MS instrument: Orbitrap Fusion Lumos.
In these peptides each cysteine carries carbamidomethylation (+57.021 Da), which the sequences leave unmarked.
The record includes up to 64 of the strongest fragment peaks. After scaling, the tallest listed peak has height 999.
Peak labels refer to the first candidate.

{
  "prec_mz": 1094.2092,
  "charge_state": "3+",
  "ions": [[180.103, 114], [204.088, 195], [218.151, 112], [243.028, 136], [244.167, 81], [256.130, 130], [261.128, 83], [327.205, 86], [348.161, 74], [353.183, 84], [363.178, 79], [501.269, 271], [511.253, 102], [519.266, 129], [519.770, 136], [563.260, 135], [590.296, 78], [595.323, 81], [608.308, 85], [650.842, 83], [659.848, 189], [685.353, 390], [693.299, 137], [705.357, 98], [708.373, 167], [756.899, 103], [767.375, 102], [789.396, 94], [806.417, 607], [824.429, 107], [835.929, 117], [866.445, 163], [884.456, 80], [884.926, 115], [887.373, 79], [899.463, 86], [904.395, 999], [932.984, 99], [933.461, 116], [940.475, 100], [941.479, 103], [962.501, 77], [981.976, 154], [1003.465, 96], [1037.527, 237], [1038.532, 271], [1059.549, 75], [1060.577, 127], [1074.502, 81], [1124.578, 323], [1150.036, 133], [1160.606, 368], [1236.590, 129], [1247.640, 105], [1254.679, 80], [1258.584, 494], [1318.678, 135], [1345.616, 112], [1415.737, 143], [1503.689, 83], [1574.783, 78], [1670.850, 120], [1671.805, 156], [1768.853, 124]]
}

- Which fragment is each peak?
  904.40 (y8), 806.42 (y8-H3PO4), 1258.58 (y12), 1160.61 (y12-H3PO4), 1124.58 (b10), 659.85 (b12++), 708.37 (b13++), 1671.81 (y17), 981.98 (y20++), 1415.74 (b13), 693.30 (y6), 1318.68 (b12), 256.13 (PAS internal), 1060.58 (b10-CH4SO), 1768.85 (y18), 1670.85 (y18-H3PO4), 835.93 (y18-H3PO4++), 933.46 (y19++), 884.93 (y18++), 1345.62 (y13), 1247.64 (y13-H3PO4), 756.90 (b14++), 511.25 (PPASAS internal), 932.98 (b18++), 1003.47 (y9), 353.18 (PPAS internal), 1503.69 (y15), 650.84 (b12-H2O++), 261.13 (b2), 1074.50 (y10), 244.17 (y2), 595.32 (y6-H3PO4), 1254.68 (b12-CH4SO), 884.46 (y19-H3PO4++), 363.18 (PHQ internal), 887.37 (y8-NH3), 348.16 (b3)

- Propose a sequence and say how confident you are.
  LM[Oxidation]SLLTSPHQPPPPPPASASPSAVPNGPQS[Phospho]PK, probability 99%

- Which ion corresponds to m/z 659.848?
  m/z 659.848 is due to b12++, that is, the first 12 residues (LMSLLTSPHQPP), charge 2+.

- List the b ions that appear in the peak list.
  b2, b3, b10, b12, b13, b14 and b18.

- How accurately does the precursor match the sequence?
  We calculate m/z 1094.2072, so the error is +1.8 ppm.

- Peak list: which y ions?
  y2, y6, y8, y9, y10, y12, y13, y15, y17, y18, y19 and y20.